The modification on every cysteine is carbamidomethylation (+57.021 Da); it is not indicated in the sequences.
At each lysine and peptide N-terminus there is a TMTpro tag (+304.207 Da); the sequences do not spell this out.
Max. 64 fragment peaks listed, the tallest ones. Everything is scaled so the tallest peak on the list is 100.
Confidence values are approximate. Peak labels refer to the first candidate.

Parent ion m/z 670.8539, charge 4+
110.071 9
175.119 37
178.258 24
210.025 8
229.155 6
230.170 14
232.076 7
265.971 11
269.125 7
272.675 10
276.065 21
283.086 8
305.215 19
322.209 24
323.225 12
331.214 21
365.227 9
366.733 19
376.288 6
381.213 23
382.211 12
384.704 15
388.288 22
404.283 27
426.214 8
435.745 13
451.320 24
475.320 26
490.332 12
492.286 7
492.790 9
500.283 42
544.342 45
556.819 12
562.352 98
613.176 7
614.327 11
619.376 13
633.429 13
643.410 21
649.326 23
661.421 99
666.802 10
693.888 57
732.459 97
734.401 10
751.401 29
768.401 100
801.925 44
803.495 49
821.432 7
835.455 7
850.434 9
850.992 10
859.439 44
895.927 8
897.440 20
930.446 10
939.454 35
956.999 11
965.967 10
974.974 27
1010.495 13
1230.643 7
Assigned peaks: y1 = 175.119 | y4 = 500.283 | y5 = 614.327 | y7 = 768.401 | y7++ = 384.704 | y8 = 897.440 | y10++ = 693.888 | y11++ = 751.401 | y12++ = 801.925 | y13++ = 859.439 | y14++ = 939.454 | y15++ = 974.974 | y16++ = 1010.495 | b1 = 404.283 | b2 = 475.320 | b3 = 562.352 | b4 = 661.421 | b5 = 732.459 | b6 = 803.495 | b13++ = 956.999 | y13-H2O++ = 850.434 | y14-H2O++ = 930.446 | y15-H2O++ = 965.967 | b3-H2O = 544.342 | b4-H2O = 643.410 | a1 = 376.288 | a4 = 633.429 | int. AC = 232.076 | int. PGN = 269.125 | int. CD = 276.065 | int. GNPL = 382.211 | int. GK = 490.332 | int. GKE = 619.376 | int. DGKE = 734.401 | intact tag = 305.215
Ranking:
  VASVAACDTDGKEPGNPLDR (0.99)
PTMs: only the fixed ones
Formula: C100[13C]14H188N28[15N]4O39S
Calculated mass: 2679.3783 Da
Precursor mass error: +3.0 ppm
Explained intensity: 75%
Cleavages seen: 15 of 19
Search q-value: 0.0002
Protein match: Transcription elongation factor, mitochondrial (Tefm, Q5SSK3)
Species: Mus musculus

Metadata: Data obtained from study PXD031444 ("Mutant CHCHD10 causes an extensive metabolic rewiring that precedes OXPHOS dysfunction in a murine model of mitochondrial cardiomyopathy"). The specimen is from Mus musculus. Sample details: material: heart. Digestion protease: trypsin. Mass spectrometer: Orbitrap Fusion Lumos. Fragmentation method: HCD.